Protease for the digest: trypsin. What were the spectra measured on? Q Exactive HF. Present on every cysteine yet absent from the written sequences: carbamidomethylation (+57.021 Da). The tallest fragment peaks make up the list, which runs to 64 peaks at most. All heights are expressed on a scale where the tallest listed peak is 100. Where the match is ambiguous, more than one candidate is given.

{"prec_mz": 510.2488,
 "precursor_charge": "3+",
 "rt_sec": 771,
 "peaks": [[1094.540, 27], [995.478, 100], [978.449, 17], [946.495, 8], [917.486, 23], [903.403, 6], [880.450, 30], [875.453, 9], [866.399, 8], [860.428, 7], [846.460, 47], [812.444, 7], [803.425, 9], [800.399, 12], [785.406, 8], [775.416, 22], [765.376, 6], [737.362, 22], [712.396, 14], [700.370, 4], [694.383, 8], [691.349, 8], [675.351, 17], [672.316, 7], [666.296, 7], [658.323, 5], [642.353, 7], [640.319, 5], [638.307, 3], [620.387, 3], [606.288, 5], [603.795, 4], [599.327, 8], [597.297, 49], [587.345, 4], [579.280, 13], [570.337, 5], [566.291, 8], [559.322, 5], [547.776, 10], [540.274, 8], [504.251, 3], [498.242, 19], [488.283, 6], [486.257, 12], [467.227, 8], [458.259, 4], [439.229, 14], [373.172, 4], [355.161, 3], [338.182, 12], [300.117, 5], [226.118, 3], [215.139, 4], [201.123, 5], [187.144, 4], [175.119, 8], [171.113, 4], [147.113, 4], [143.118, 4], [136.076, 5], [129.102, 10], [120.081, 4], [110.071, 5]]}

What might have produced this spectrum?
DKEILEGM[+15.9949]GTTYR, very strong, 99%

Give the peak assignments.
136.08 = Y immonium | 175.12 = y1 | 226.12 = b2-H2O | 338.18 = y2 | 355.16 = b3-H2O | 373.17 = b3 | 439.23 = y3 | 458.26 = a4 | 486.26 = b4 | 504.25 = p-H2O³⁺ | 540.27 = y4 | 597.30 = y5 | 737.36 = y7-CH4SO | 785.41 = b7 | 866.40 = y8-CH4SO